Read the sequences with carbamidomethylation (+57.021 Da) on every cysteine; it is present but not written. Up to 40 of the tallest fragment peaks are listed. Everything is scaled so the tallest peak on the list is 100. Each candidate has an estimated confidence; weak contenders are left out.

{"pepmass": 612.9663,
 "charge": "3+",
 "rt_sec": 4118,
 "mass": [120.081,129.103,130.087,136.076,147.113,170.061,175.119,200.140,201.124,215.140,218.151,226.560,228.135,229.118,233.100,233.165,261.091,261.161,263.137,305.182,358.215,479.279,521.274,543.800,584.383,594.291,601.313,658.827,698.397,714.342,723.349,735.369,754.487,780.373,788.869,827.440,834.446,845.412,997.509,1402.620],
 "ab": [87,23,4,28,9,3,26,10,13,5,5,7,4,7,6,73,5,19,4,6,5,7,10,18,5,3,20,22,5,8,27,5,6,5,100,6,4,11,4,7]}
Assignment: FIMEDDELEAVRVDR
Match confidence: 0.99
Alternative assignments: none
PTMs: none
Elemental formula: C78H125N21O28S
Theoretical neutral mass: 1835.8724 Da
Matched intensity: 71%
Taxon: Fervidobacterium pennivorans
Termini: one end was not made by the enzyme
Residues whose order the peaks leave open: L8-E9, A10-D14
Annotated peaks: 120.081 (imm F) | 175.119 (y1) | 233.165 (a2) | 261.091 (internal-ME) | 261.161 (b2) | 358.215 (y6++) | 479.279 (y8++) | 543.800 (y9++) | 601.313 (y10++) | 658.827 (y11++) | 698.397 (y6-NH3) | 714.342 (y12-H2O++) | 723.349 (y12++) | 788.869 (y13++) | 827.440 (y7-NH3) | 845.412 (y14++)

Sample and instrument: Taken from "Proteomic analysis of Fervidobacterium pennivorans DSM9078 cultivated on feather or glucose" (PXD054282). Organism: Fervidobacterium pennivorans DSM 9078. Conditions of this sample: strain: DSM 9078; genome: CP003260. Enzymatic digestion was performed using trypsin. The instrument used was Orbitrap Exploris 480.